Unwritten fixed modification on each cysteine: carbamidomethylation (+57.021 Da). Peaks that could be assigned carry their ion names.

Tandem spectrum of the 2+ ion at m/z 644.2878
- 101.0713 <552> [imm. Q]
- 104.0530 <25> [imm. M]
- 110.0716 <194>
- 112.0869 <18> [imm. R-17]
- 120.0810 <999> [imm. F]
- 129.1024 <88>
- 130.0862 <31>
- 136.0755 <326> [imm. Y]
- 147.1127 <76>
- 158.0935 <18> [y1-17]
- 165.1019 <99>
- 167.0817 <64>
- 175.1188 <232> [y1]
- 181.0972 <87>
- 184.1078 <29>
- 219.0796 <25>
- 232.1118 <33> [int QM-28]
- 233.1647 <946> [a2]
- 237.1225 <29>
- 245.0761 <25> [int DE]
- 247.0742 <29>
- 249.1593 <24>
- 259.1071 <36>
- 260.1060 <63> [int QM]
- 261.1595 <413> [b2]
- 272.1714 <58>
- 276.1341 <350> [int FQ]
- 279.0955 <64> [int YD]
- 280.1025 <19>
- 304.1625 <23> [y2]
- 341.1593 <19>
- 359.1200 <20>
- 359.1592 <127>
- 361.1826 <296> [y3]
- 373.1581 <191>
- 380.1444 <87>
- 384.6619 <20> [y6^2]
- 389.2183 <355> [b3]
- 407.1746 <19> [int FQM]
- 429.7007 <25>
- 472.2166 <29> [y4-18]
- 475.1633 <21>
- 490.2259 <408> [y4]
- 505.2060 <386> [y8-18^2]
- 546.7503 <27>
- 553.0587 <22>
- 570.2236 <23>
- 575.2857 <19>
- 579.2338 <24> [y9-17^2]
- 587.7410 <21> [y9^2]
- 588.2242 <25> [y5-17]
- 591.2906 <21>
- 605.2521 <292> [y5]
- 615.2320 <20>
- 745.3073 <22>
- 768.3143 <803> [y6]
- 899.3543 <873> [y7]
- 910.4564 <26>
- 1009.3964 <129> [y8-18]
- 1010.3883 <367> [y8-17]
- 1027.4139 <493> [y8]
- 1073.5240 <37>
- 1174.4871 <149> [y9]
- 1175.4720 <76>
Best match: IFQMYDEGER (very high)
Modifications: none
Chemical formula: C56H82N14O19S
Intensity explained: 84%
Protein's organism: Homo sapiens
Neutral mass: 1286.561 Da
Order not shown by the fragments: none

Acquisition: Species: Homo sapiens. Experimental condition: material: peripheral blood mononuclear cell nuclear extract; treatment: none (nuclear proteome); extract: nuclear extract, FASP digest; method: label-free, SAX fractionation; fraction: SAX pH 4. Ion dissociation was performed by HCD.